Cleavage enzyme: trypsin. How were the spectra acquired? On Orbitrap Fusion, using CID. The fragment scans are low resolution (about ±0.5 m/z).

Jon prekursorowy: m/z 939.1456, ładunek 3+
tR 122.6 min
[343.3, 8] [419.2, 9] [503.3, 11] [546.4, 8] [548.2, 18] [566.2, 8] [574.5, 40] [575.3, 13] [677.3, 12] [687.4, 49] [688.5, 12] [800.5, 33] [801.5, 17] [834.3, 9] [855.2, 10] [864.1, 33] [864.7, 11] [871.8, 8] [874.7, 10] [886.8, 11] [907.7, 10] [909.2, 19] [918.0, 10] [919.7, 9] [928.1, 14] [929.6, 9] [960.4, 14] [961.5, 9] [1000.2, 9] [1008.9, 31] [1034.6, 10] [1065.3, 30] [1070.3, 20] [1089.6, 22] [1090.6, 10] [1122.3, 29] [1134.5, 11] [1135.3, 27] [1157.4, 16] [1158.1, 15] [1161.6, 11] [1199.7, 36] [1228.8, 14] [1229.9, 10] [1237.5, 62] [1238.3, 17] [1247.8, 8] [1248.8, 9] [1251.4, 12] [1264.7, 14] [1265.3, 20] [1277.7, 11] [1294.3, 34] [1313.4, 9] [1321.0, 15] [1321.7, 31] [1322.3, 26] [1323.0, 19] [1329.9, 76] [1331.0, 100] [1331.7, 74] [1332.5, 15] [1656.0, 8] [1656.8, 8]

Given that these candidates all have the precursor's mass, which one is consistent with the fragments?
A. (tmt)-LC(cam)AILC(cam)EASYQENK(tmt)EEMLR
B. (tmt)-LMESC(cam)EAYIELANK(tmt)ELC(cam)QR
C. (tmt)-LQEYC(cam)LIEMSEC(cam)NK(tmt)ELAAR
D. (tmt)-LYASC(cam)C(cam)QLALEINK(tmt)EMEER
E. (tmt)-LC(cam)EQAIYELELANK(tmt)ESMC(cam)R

A, namely (tmt)-LC(cam)AILC(cam)EASYQENK(tmt)EEMLR.

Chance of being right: 99%
Peak identities:
- 343.3: b1
- 419.2: y3
- 503.3: b2
- 548.2: y4
- 677.3: y5
- 687.4: b4
- 688.5: b4 isotope
- 800.5: b5
- 801.5: b5 isotope
- 834.3: b12^2+
- 864.1: y12^2+
- 960.4: b6
- 961.5: b6 isotope
- 1008.9: y14^2+
- 1034.6: y6
- 1065.3: y15^2+
- 1070.3: b14^2+
- 1089.6: b7
- 1090.6: b7 isotope
- 1134.5: b15^2+
- 1157.4: y17^2+
- 1237.5: y18^2+
- 1264.7: b17^2+
- 1277.7: y8
- 1321.0: b18^2+
- 1656.0: y11
- 1656.8: y11 isotope